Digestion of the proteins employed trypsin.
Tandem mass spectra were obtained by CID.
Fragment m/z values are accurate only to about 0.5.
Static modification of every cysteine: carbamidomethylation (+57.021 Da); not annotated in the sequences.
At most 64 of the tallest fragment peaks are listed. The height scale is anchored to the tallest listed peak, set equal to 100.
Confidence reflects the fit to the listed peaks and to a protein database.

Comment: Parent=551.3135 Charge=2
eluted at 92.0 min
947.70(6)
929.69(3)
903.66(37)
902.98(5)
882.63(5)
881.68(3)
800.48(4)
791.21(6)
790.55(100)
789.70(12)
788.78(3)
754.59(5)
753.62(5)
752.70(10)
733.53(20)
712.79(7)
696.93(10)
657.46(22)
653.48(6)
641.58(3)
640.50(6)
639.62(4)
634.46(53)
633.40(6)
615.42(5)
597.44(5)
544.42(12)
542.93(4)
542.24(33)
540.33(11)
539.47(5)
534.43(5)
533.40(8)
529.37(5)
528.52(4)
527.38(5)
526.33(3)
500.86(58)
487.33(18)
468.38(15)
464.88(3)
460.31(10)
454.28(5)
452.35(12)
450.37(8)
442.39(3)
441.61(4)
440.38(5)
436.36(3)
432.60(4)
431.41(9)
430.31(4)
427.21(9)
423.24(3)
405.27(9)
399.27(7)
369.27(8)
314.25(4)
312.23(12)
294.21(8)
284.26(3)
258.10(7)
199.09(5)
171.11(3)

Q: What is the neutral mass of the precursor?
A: With 1.00728 as the proton mass, (m/z − 1.00728) × 2 = 1100.612 Da.

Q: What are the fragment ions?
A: 430.31 y4+, 487.33 y5+ +G, 634.46 y6+ +F, 733.53 y7+ +V, 790.55 y8+ +G, 903.66 y9+ +I, 452.35 y9++, 500.86 y10++ +P, 312.23 b3+ +TPI, 369.27 b4+ +G, 468.38 b5+ +V, 615.42 b6+ +F, 800.48 b9+ +GGA, 947.70 b10+ +F, 294.21 b3-H2O+, 450.37 b5-H2O+, 597.44 b6-H2O+, 171.11 a2+, 440.38 a5+, 542.24 parent-H2O++

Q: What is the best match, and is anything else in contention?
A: TPIGVFGGAFK[Label:13C(6)15N(2)]
P(correct): 0.99
Next best: n/a

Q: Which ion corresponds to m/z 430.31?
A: m/z: 430.31 | Ion: y4+ | Description: the last 4 residues (GAFK), charge 1+

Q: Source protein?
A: Probable acetyl-CoA acyltransferase (SAV0354, Q99WM3), residues 12 to 22.